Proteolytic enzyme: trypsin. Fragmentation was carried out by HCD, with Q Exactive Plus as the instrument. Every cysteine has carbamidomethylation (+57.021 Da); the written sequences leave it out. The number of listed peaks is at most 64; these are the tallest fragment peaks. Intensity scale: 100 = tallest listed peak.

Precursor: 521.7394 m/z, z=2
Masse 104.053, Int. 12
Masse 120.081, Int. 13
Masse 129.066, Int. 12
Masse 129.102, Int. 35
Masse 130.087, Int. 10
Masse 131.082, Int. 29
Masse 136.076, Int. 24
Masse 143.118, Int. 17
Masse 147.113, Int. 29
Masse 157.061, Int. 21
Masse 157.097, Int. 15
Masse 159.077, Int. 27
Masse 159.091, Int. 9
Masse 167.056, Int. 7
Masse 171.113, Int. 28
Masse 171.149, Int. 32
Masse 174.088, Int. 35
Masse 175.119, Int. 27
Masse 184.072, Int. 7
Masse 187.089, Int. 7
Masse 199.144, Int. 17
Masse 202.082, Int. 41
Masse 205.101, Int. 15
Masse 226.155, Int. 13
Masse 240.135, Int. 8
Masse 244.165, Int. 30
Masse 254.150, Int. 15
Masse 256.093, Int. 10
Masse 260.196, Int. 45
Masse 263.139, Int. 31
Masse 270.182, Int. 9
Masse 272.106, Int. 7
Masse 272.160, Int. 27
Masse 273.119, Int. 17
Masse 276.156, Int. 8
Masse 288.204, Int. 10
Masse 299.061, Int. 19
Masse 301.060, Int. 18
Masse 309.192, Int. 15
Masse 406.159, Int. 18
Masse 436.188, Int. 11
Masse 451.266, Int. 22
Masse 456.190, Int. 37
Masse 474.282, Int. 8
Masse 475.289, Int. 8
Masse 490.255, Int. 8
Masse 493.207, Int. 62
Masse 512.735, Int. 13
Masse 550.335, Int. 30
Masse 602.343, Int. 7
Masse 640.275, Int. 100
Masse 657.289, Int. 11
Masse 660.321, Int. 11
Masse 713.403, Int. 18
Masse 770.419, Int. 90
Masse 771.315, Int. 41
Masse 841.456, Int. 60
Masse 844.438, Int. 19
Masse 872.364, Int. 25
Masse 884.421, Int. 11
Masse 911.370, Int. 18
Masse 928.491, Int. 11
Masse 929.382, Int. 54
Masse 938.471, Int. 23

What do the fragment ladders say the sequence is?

Precursor: m/z 521.7394; charge: 2+; neutral mass: 1041.464 Da.

y-ion ladder, read starting at the C-terminus, from H2O plus a proton (19.018):
y1 147.113: +128.095 = K
y2 276.156: +129.043 = E
y3 436.188: +160.032 = C(+57.02)
y4 493.207: +57.019 = G
y5 640.275: +147.068 = F
y6 771.315: +131.040 = M
y7 872.364: +101.049 = T
y8 929.382: +57.018 = G
From the end of the y ladder to the whole peptide (MH+): 113.09 = L/I

Series: b; read from: N-terminus; start: a proton (1.007):
b2 171.113: +170.106 = tentatively A + V, or G + L/I, order unknown
b3 272.160: +101.047 = T

It matches LGTMFGCEK, which is 1041.462 Da by calculation. These steps cannot tell L from I.

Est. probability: 0.99
Fragment assignments: 104.053 is M immonium | 120.081 is F immonium | 129.102 is y(1)-18 | 130.087 is y(1)-17 | 143.118 is a(2) | 147.113 is y(1) | 171.113 is b(2) | 244.165 is a(3) | 254.150 is b(3)-18 | 272.160 is b(3) | 276.156 is y(2) | 436.188 is y(3) | 456.190 is y(8)-18(2+) | 493.207 is y(4) | 512.735 is parent-18(2+) | 640.275 is y(5) | 771.315 is y(6) | 872.364 is y(7) | 911.370 is y(8)-18 | 929.382 is y(8)